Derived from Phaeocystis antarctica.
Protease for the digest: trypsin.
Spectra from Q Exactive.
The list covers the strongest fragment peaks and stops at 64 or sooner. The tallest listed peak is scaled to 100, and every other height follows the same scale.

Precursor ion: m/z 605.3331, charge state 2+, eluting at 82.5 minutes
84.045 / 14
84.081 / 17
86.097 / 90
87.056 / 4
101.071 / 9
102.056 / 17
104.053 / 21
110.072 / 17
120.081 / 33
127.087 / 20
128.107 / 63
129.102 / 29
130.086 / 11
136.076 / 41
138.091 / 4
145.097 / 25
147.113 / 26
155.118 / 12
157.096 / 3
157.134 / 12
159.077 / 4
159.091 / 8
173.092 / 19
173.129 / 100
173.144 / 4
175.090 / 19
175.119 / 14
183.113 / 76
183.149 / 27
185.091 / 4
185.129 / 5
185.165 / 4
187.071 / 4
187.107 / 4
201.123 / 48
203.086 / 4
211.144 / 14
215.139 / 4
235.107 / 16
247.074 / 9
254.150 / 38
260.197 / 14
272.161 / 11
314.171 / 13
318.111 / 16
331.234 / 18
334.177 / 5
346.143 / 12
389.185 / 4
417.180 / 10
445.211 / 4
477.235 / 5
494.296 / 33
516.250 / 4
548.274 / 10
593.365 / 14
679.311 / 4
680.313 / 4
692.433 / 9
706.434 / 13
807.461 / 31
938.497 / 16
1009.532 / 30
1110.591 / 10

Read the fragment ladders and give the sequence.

The 2+ precursor at m/z 605.3331 corresponds to a neutral mass of 1208.652 Da.

y ladder (C-terminus first), start = water + proton (19.018):
y1 147.113: +128.095 = K
y2 260.197: +113.084 = L/I
y3 331.234: +71.037 = A
y4 494.296: +163.062 = Y
y5 593.365: +99.069 = V
y6 692.433: +99.068 = V
y7 807.461: +115.028 = D
y8 938.497: +131.036 = M
y9 1009.532: +71.035 = A
y10 1110.591: +101.059 = T
Last y -> MH+ (whole peptide): 99.07 = V

b ladder (N-terminus first), start = proton (1.007):
b2 201.123: +200.116 = a gap that may be L/I + S, or T + V (this step gives no order)
b3 272.161: +71.038 = A

So the match is VTAMDVVYALK, and its mass works out to 1208.647 Da. The mass differences alone cannot distinguish L from I.

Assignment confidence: very strong, 99%
Fragment matches:
147.113  y1
260.197  y2
331.234  y3
494.296  y4
593.365  y5
692.433  y6
807.461  y7
938.497  y8
1009.532  y9
1110.591  y10
201.123  b2
272.161  b3
129.102  y1-H2O
130.086  y1-NH3
183.113  b2-H2O
254.150  b3-H2O
173.129  a2
145.097  internal-TA-CO
157.134  internal-AL-CO
173.092  internal-TA
175.090  internal-AM-CO
185.129  internal-AL
203.086  internal-AM
235.107  internal-YA
247.074  internal-MD
314.171  internal-DVV
318.111  internal-AMD
334.177  internal-VYA
346.143  internal-MDV
417.180  internal-AMDV
445.211  internal-MDVV
477.235  internal-DVVY
84.081  imm K-NH3
86.097  imm L/I
104.053  imm M
136.076  imm Y